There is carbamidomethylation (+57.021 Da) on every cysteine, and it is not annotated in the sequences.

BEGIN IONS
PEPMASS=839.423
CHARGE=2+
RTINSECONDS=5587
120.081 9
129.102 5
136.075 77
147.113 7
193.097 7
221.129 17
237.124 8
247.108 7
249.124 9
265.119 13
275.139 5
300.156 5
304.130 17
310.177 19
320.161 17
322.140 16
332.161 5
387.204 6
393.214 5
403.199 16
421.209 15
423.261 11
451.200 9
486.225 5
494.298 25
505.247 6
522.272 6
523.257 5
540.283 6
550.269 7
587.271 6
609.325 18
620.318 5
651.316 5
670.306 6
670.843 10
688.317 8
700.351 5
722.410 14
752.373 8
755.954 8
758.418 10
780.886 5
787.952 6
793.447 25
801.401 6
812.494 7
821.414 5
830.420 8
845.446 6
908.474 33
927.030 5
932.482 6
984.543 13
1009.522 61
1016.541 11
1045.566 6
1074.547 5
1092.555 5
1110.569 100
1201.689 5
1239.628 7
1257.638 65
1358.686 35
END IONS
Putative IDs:
1. VGYTFTTDALDALYK (confident, 99%)
Mods: none; Theoretical neutral mass: 1676.8298 Da; Bond coverage: 12 of 14; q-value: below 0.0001; Organism: Pisum sativum; Observed mass: 1676.831 Da; Order not shown by the fragments: V1-Y3
What each peak is: {"120.081": "F immonium", "129.102": "a2", "136.075": "Y immonium", "147.113": "y1", "221.129": "internal TF-CO", "237.124": "internal YT-CO", "247.108": "internal YT-H2O", "249.124": "internal TF", "265.119": "internal YT", "300.156": "internal DAL", "304.130": "internal GYT-H2O", "310.177": "y2", "320.161": "b3", "322.140": "internal GYT", "393.214": "a4", "403.199": "b4-H2O", "421.209": "b4", "423.261": "y3", "494.298": "y4", "550.269": "b5-H2O", "609.325": "y5", "620.318": "y11-H2O 2+", "651.316": "b6-H2O", "670.843": "y12-H2O 2+", "722.410": "y6", "780.886": "y14-H2O 2+", "793.447": "y7", "830.420": "precursor-H2O 2+", "908.474": "y8", "1009.522": "y9", "1092.555": "y10-H2O", "1110.569": "y10", "1239.628": "y11-H2O", "1257.638": "y11", "1358.686": "y12"}

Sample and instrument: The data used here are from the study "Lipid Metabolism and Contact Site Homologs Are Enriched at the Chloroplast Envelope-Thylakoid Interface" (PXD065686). Sample species: Lathyrus oleraceus. Conditions of this sample: material: chloroplast membrane fraction; extract: sucrose gradient membrane fraction, in-gel tryptic digest. For digestion, trypsin was used. Instrument of acquisition: Orbitrap Eclipse.